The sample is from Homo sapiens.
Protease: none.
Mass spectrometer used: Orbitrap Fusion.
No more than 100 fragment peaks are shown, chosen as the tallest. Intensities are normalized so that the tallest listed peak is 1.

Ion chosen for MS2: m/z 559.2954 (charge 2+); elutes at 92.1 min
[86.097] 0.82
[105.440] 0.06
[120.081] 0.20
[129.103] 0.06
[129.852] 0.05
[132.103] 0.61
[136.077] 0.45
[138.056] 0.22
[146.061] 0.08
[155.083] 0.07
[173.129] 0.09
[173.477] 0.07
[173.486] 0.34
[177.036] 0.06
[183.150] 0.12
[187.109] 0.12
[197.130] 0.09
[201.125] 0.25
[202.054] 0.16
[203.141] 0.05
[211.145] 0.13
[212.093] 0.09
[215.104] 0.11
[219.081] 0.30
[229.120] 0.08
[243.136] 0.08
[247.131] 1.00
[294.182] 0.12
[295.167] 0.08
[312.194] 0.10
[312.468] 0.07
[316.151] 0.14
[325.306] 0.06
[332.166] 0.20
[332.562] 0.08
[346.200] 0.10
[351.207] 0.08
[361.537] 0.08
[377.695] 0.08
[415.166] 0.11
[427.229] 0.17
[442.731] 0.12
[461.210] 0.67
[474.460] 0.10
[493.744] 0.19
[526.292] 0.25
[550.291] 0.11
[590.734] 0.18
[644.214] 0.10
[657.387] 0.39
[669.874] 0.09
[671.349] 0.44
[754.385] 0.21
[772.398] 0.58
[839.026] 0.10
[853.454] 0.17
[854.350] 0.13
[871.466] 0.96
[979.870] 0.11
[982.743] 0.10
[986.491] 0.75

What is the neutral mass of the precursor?
Computed: 1116.576 Da. Method: (m/z − 1.00728) × 2.

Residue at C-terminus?
The residue is leucine or isoleucine (L/I).

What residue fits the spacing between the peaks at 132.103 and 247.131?
gap=115.028; residue=aspartate (D); residue mass=115.027

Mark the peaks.
247.131 (y2), 871.466 (b8), 86.097 (imm L/I), 986.491 (b9), 461.210 (b4), 132.103 (y1), 772.398 (b7), 671.349 (b6), 657.387 (y6), 219.081 (b2), 526.292 (int. PLTVD), 201.125 (int. TV), 754.385 (b7-H2O), 332.166 (b3), 853.454 (b8-H2O), 316.151 (int. TVD), 211.145 (int. PL), 187.109 (int. VD-CO), 294.182 (int. PLT-H2O), 183.150 (int. PL-CO), 215.104 (int. VD), 550.291 (prec-H2O(2+)), 312.194 (int. PLT), 346.200 (y3), 173.129 (int. TV-CO), 229.120 (y2-H2O), 243.136 (int. LE), 155.083 (b2-CH4SO)

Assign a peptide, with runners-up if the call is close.
AM[Oxidation]LEPLTVDL
Match probability: 0.99

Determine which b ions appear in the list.
b2, b3, b4, b6, b7, b8 and b9.

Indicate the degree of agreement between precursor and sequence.
The calculated m/z equals 559.2941; accordingly, the error equals +2.3 ppm.

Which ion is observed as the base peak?
At m/z 247.131: y2, corresponding to the last 2 residues (DL), charge 1+.